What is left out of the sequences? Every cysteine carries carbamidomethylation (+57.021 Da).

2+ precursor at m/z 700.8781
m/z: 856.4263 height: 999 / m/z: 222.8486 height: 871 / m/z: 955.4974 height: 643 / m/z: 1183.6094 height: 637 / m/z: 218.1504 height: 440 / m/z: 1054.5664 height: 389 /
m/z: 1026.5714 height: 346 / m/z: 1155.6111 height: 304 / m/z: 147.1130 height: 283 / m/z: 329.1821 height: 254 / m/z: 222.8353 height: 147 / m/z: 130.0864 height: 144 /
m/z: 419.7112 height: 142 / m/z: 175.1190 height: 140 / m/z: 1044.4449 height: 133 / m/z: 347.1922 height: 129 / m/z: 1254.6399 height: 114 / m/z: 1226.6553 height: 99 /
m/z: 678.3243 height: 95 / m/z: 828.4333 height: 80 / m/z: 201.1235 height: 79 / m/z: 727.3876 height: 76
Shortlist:
* RIQNGGTEVVEAK: 99%
Modified residues: none
Elemental formula: C58H101N19O21
Precursor mass error: -0.2 ppm
Bonds covered: 6 of 12
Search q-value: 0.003
What each peak is: y1-NH3 = 130.0864, y1 = 147.1130, y2-NH3 = 201.1235, y2 = 218.1504, y3-H2O = 329.1821, y3 = 347.1922, b8-H2O++ = 419.7112, b7 = 727.3876, a8 = 828.4333, b8 = 856.4263, b9 = 955.4974, a10 = 1026.5714, b10 = 1054.5664, a11 = 1155.6111, b11 = 1183.6094, a12 = 1226.6553, b12 = 1254.6399

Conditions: The sample was sourced from Cajanus cajan. Recorded for this sample: material: leaf. Digestion of the proteins employed trypsin. Measurements were performed with Q Exactive HF as the instrument.